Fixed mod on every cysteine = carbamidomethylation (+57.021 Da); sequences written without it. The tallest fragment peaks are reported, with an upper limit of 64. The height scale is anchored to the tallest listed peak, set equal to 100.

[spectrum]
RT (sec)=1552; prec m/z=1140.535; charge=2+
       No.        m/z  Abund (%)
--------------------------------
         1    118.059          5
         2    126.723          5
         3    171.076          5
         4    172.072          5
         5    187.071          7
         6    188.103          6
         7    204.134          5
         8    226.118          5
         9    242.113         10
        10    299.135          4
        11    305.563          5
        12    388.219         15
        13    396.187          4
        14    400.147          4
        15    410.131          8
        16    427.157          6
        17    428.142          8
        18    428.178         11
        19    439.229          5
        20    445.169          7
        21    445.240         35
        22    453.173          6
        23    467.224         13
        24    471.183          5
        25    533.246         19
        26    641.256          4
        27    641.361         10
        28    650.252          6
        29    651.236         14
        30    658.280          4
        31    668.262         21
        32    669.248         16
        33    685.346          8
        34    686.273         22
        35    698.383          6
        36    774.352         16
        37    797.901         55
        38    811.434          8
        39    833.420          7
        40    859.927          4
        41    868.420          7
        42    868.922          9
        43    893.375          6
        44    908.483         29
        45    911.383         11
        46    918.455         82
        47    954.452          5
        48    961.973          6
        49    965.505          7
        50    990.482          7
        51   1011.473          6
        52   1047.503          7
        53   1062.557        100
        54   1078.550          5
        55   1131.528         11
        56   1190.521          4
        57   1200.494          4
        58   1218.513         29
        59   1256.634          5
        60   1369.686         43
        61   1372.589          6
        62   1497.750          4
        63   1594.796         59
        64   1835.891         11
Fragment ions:
ion	m/z
y2 +GK	204.134
y4 +PS	388.219
y5 +G	445.240
y7 +PV	641.361
y8 +G	698.383
y9 +P[Oxidation]	811.434
y10 +P	908.483
y11 +G	965.505
y12 +P	1062.557
y14 +GH	1256.634
y15 +P[Oxidation]	1369.686
y15++	685.346
y17 +GA	1497.750
y18 +P	1594.796
y18++	797.901
y19++ +A	833.420
y21 +P[Oxidation]G	1835.891
y21++	918.455
y22++ +S	961.973
y23++ +G	990.482
y24++ +N	1047.503
b2 +GE	187.071
b5 +NGS	445.169
b8 +P[Oxidation]GA	686.273
b11 +PGA	911.383
b14 +P[Oxidation]GH	1218.513
b15++ +P	658.280
b16 +G	1372.589
b5-H2O	427.157
b5-NH3	428.142
b8-H2O	668.262
b8-NH3	669.248
b11-H2O	893.375
b14-H2O	1200.494
a14	1190.521
precursor-H2O++	1131.528
internal-P[Oxidation]G	171.076
internal-NG	172.072
internal-GAP	226.118
internal-P[Oxidation]GA	242.113
internal-GAP[Oxidation]G	299.135
internal-P[Oxidation]GAPG	396.187
internal-P[Oxidation]GAPGA	467.224
internal-PGAP[Oxidation]GH	533.246
Candidates:
1. GENGSP[Oxidation]GAPGAP[Oxidation]GHPGPP[Oxidation]GPVGPSGK | moderate, 70%
2. none of these | very weak, 30%
Measured neutral mass: 2279.055 Da

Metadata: Organism: Mus musculus. Sample conditions: treatment: pulsed SILAC heavy lysine diet. Enzymatic digestion was performed using trypsin. Dissociation method: HCD.